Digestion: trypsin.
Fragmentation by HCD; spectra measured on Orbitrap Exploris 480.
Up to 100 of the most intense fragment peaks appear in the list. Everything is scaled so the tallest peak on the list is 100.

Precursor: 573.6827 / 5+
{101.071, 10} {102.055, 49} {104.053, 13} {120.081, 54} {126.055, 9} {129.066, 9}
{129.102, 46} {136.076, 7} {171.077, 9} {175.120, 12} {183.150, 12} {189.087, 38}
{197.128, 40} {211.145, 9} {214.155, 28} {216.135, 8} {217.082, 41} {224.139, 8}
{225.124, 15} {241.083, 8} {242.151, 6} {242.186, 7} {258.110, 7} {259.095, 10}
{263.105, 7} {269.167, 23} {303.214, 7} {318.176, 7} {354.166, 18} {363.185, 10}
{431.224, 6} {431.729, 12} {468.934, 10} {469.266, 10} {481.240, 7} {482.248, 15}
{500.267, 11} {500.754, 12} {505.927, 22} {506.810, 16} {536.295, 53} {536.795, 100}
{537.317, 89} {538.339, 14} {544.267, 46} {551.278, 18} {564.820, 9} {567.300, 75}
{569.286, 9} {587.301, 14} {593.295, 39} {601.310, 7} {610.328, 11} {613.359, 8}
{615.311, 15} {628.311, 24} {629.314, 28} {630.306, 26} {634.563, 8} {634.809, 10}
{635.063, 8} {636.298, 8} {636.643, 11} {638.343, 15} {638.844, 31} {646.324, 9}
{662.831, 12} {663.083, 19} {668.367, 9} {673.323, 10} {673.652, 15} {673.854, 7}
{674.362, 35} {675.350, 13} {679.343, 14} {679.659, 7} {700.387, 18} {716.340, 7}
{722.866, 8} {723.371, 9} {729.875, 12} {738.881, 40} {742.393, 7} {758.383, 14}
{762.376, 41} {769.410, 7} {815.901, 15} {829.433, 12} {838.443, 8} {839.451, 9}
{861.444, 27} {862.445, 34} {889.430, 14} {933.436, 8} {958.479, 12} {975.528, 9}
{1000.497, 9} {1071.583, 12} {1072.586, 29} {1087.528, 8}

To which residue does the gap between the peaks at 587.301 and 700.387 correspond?
It works out to 113.086, which fits leucine or isoleucine (L/I) (residue mass 113.084).

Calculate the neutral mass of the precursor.
2863.377 Da, i.e. (m/z − 1.00728) × 5.

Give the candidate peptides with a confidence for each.
  SEIKELEEEFDASKQTGSSTMPHKR 99%

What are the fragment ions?
* 101.07 = Q immonium
* 102.06 = E immonium
* 104.05 = M immonium
* 120.08 = F immonium
* 175.12 = y1
* 189.09 = a2
* 217.08 = b2
* 269.17 = y4^2
* 303.21 = y2
* 482.25 = y13^3
* 500.75 = y9^2
* 505.93 = y14^3
* 537.32 = y4
* 544.27 = b9^2
* 551.28 = y10^2
* 569.29 = b5-18
* 587.30 = b5
* 593.30 = y16^3
* 615.31 = y11^2
* 636.30 = y17^3
* 668.37 = y5
* 679.34 = y12^2
* 700.39 = b6
* 722.87 = y13^2
* 723.37 = y13^2 13C
* 758.38 = y14^2
* 769.41 = y6
* 815.90 = y15^2
* 829.43 = b7
* 838.44 = y7-18
* 889.43 = y16^2
* 958.48 = b8
* 1000.50 = y9
* 1087.53 = b9
Likely interfering peptide: QIEAGFPIVSENERK (3+), giving b2 242.15, b6 646.32, y6 762.38, y7 861.44, y9 1071.58